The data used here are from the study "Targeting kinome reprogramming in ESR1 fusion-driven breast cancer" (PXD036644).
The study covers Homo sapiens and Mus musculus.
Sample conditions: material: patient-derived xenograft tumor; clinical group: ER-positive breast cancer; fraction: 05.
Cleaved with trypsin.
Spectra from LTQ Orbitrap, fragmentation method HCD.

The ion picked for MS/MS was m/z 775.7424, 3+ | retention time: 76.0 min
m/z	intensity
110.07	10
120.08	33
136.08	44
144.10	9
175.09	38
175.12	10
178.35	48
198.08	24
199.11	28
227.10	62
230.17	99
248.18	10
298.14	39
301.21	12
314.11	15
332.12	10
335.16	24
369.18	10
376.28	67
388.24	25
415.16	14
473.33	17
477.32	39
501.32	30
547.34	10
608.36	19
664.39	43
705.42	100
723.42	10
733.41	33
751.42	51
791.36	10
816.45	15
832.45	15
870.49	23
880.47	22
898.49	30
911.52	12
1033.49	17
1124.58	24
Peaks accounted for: 120.08 imm(F), 136.08 imm(Y), 199.11 PE-CO internal, 227.10 PE internal, 230.17 cleaved tag, 298.14 PEA internal, 301.21 b1, 369.18 PEAA internal, 376.28 y1, 388.24 b2, 473.33 a3, 477.32 y2, 501.32 b3, 608.36 y3, 664.39 b4, 705.42 y4, 723.42 a5, 733.41 b5-H2O, 751.42 b5, 816.45 y5-NH3, 870.49 a6, 880.47 b6-H2O, 898.49 b6, 1124.58 b8
Top hit: [+229.1629]-ASLYSFPEPEAAQPMTK[+229.1629]
Est. probability: 99%
Runners-up: -
Elemental formula: C100[13C]8H167N21[15N]2O31S
Theoretical neutral mass: 2324.2128 Da
Precursor mass error: -3.2 ppm
Neutral mass: 2324.205 Da
Residues whose order the peaks leave open: P7-E8, P9-Q13